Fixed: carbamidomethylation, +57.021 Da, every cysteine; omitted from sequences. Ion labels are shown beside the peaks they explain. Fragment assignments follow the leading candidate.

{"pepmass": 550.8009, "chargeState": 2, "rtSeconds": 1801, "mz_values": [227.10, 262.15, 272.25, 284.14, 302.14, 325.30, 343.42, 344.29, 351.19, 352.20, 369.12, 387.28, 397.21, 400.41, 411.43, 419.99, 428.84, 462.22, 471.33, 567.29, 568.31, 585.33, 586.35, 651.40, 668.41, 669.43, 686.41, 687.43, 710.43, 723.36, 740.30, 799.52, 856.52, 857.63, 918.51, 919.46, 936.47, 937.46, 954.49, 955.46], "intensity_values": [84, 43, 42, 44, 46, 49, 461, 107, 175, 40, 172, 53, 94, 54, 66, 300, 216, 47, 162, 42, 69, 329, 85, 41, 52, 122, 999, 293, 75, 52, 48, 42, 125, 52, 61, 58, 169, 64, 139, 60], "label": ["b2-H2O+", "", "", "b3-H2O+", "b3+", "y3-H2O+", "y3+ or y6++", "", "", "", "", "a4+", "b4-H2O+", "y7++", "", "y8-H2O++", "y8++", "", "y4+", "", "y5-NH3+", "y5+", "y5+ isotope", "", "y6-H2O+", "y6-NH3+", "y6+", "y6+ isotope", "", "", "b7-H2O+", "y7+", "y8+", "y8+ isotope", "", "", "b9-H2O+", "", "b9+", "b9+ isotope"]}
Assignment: EDGLTNKPVK
Match confidence: almost certain, 99%
PTMs: none
Chemical formula: C47H81N13O17
Cleavages seen: 6 of 9
Organism: Bdellovibrio bacteriovorus
Residues the ladder does not order: E1-D2, K7-V9

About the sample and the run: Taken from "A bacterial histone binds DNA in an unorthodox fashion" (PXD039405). Experimental condition: organism: Bdellovibrio bacteriovorus; material: cells; extract: sucrose gradient top fraction (soluble cytosolic proteins); method: LTQ Orbitrap Velos, CID, 120 min stepped gradient. The proteins underwent trypsin digestion. MS2 fragmentation method: CID. Fragment masses are of low resolution, good to about 0.5 m/z.